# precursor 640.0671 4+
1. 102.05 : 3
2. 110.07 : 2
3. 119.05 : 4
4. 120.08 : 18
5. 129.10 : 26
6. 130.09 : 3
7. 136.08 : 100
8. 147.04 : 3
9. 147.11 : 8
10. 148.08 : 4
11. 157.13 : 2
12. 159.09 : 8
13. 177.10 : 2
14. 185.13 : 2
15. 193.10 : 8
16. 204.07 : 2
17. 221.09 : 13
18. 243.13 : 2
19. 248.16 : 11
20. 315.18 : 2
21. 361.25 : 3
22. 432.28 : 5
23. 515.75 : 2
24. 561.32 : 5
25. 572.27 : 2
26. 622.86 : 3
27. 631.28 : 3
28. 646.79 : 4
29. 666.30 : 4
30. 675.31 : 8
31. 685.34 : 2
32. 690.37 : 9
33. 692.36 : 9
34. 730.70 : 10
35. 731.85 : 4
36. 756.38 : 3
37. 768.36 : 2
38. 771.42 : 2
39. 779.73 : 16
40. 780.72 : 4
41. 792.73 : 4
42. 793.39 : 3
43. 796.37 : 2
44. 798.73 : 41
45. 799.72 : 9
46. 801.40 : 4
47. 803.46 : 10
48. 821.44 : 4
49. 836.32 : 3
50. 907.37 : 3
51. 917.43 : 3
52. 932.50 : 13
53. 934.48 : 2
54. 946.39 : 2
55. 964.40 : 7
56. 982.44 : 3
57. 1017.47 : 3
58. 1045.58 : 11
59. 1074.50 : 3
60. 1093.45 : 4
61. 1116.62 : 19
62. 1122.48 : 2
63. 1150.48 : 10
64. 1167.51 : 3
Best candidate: YGFDGMRGDQWKALELEEALTK
Confidence: 99%
PTMs: none
Chemical formula: C114H173N29O36S
Error: +2.9 ppm
Share of listed intensity explained: 74%
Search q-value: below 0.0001
From protein: Glutamine--scyllo-inositol transaminase (Celly_3038, F0RDB3)
Species: Cellulophaga lytica
Observed mass: 2556.239 Da
Labelled peaks: 136.08 (imm(Y)) | 798.73 (y21^3) | 129.10 (y1-H2O) | 1116.62 (y10) | 120.08 (imm(F)) | 779.73 (y20^3) | 221.09 (b2) | 932.50 (y8) | 248.16 (y2) | 1045.58 (y9) | 803.46 (y7) | 730.70 (y19^3) | 692.36 (y18^3) | 690.37 (y6) | 193.10 (a2) | 147.11 (y1) | 159.09 (imm(W)) | 432.28 (y4) | 561.32 (y5) | 361.25 (y3) | 622.86 (y11^2) | 130.09 (y1-NH3) | 102.05 (imm(E)) | 771.42 (y13-NH3^2) | 243.13 (internal LE) | 185.13 (internal AL) | 315.18 (internal WK) | 157.13 (internal AL-CO)

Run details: The study's record names Cellulophaga lytica and Pseudosulfitobacter pseudonitzschiae. Recorded for this sample: material: cells from agar colonies; medium: RMAR agar (1.2% agar). The peptides result from digestion with trypsin. Peptides were fragmented with HCD and the spectra were recorded on Orbitrap Exploris 480.